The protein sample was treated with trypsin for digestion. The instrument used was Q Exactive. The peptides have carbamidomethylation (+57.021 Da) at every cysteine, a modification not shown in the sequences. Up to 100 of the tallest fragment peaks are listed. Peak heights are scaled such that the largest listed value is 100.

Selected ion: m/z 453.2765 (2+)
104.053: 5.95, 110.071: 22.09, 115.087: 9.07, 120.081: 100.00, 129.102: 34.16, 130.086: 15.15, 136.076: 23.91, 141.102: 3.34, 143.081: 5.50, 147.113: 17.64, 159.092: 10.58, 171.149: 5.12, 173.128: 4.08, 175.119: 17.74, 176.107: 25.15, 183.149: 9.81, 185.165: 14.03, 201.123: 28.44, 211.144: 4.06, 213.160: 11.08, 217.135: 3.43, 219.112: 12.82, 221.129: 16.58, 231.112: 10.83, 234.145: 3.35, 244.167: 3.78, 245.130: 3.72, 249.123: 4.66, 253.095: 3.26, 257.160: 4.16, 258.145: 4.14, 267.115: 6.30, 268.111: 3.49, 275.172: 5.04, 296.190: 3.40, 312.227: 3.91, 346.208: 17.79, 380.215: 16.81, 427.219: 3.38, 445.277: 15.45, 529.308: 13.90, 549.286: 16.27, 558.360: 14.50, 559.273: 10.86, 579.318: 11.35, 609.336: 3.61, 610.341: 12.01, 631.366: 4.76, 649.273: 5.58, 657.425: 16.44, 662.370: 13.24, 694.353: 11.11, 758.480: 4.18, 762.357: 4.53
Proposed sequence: FTVIVAQK
Conf.: 0.99
Formula: C43H72N10O11 | Monoisotopic mass: 904.5382 Da | Mass error: +0.3 ppm | Cleavages seen: 7 of 7 | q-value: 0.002 | Order not shown by the fragments: none
Marked peaks:
m/z 147.113: y_1+
m/z 275.172: y_2+
m/z 346.208: y_3+
m/z 445.277: y_4+
m/z 558.360: y_5+
m/z 657.425: y_6+
m/z 758.480: y_7+
m/z 249.123: b_2+
m/z 129.102: y_1-H2O+
m/z 130.086: y_1-NH3+
m/z 257.160: y_2-H2O+
m/z 258.145: y_2-NH3+
m/z 231.112: b_2-H2O+
m/z 221.129: a_2+
m/z 312.227: internal-VIV
m/z 120.081: Imm-F